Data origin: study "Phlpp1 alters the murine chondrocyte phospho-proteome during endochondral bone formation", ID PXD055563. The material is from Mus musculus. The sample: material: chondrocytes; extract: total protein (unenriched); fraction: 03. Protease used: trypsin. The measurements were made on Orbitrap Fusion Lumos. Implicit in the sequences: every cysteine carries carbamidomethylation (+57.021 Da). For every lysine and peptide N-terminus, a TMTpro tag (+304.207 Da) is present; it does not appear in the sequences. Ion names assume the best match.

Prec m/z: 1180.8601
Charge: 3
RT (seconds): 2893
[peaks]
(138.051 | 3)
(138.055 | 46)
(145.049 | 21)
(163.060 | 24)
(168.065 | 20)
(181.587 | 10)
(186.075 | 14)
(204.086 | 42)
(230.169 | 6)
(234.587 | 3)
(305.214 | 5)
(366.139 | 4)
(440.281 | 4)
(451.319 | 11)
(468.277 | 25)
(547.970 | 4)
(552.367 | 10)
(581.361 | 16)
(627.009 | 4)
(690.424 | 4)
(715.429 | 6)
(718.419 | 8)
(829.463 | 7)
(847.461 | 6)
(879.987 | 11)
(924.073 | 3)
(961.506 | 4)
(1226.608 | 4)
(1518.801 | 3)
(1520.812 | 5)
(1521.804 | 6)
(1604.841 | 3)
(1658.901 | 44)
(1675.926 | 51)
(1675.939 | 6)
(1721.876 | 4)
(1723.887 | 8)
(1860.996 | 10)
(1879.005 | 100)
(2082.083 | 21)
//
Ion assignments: y1 +K (451.32), y2 +T (552.37), y3 +Y (715.43), b1 +Y (468.28), b2 +I (581.36), b3 +H (718.42), b4 +E (847.46), b5 +N (961.51), a1 (440.28), a3 (690.42), oxonium HexNAc fragment (138.06), oxonium HexNAc-2H2O (168.07), oxonium HexNAc-H2O (186.08), oxonium HexNAc (204.09), oxonium HexHexNAc (366.14), Y1(3+) (627.01), Y0 (1675.93), Y1 (1879.01), Y2 (2082.08), cleaved tag (305.21)
Likeliest peptide: YIHEN(HexNAc2Hex9)YTK, 90%
Modified residues: an N-glycan of composition HexNAc2Hex9 on N5
Monoisotopic mass: 3539.5568 Da
Precursor error: +0.5 ppm
Observed mass: 3539.558 Da
Order taken from the database: none